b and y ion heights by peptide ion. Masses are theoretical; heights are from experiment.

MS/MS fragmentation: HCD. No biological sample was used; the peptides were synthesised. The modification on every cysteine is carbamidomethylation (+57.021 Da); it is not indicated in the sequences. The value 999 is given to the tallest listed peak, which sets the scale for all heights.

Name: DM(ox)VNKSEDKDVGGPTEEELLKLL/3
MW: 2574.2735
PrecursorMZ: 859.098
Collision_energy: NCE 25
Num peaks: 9
245.186 166 y2
263.070 333 b2
373.281 333 y3
589.753 333 b10++
639.288 333 b11++
988.923 333 b18++
1045.465 500 b19++
1102.007 999 b20++
1166.055 333 b21++

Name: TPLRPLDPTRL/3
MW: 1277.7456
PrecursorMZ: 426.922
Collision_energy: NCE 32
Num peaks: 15
132.102 10 y1
199.108 40 b2
243.655 120 y4++
389.251 60 y3
397.232 20 b7++
406.237 30 y7++
468.293 40 b4
484.288 300 y8++
486.303 999 y4
540.830 789 y9++
589.356 649 y10++
601.330 60 y5
714.414 10 y6
793.457 20 b7
811.467 90 y7

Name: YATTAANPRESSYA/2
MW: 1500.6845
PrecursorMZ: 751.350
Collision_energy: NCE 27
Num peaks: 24
235.108 519 b2
253.118 200 y2
336.155 250 b3
340.150 30 y3
437.203 70 b4
508.240 110 b5
533.252 40 y10++
579.277 60 b6
583.775 50 y11++
625.294 150 b12++
634.299 120 y12++
693.320 100 b7
706.826 50 b13++
712.326 50 y6
809.379 949 y7
923.422 639 y8
946.474 30 b9
994.459 999 y9
1065.496 659 y10
1162.549 30 b11
1166.544 500 y11
1249.581 150 b12
1267.591 380 y12
1338.628 60 y13

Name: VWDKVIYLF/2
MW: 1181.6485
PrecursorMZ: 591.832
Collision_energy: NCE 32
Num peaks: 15
166.086 999 y1
279.170 360 y2
286.155 240 b2
371.218 10 b6++
401.182 120 b3
442.234 30 y3
452.750 20 b7++
529.277 250 b4
628.345 320 b5
741.429 480 b6
782.481 40 y6
897.508 170 y7
904.493 719 b7
1017.577 100 b8
1083.587 70 y8